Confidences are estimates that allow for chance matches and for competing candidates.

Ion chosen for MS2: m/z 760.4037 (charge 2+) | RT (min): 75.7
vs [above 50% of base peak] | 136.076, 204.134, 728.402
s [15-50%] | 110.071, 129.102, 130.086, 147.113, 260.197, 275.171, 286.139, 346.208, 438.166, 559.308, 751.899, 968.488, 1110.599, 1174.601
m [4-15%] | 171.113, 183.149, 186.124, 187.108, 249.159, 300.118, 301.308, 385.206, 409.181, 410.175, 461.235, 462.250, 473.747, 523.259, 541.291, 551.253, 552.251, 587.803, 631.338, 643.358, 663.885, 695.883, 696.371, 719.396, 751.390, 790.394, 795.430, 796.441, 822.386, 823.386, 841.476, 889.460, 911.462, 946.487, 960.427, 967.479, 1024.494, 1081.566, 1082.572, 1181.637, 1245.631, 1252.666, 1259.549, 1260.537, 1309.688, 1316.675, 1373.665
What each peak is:
  147.113 y1 +K
  204.134 y2 +G
  275.171 y3 +A
  346.208 y4 +A
  461.235 y5 +D
  631.338 y7 +GL
  695.883 y13(2+)
  643.358 b5
  790.394 b6 +M[Oxidation]
  889.460 b7 +V
  946.487 b8 +G
  473.747 b8(2+)
  1174.601 b10 +LD
  587.803 b10(2+)
  1245.631 b11 +A
  1316.675 b12 +A
  129.102 y1-18
  130.086 y1-17
  186.124 y2-18
  187.108 y2-17
  663.885 y13-64(2+)
  1110.599 b10-64
  1181.637 b11-64
  1252.666 b12-64
  1309.688 b13-64
  728.402 prec-64(2+)
  751.390 prec-18(2+)
  751.899 prec-17(2+)
  286.139 internal GLD
  385.206 internal VGLD
Possible identities:
1. EMRILM[Oxidation]VGLDAAGK, 98%
Mods: oxidation on M6
Molecular formula: C64H114N18O20S2
Theoretical neutral mass: 1518.7898 Da
Precursor mass error: +2.0 ppm
Share of listed intensity explained: 52%
Cleavages seen: 10 of 13
Order not fixed by the main ion series: M2-L5

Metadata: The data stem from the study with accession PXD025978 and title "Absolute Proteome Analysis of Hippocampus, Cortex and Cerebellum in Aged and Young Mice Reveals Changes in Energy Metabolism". Species: Mus musculus. Recorded for this sample: strain: C57BL/10J; extract: SDS lysate, MED FASP LysC and trypsin digest. Protease: trypsin. Acquired on Q Exactive HF with HCD.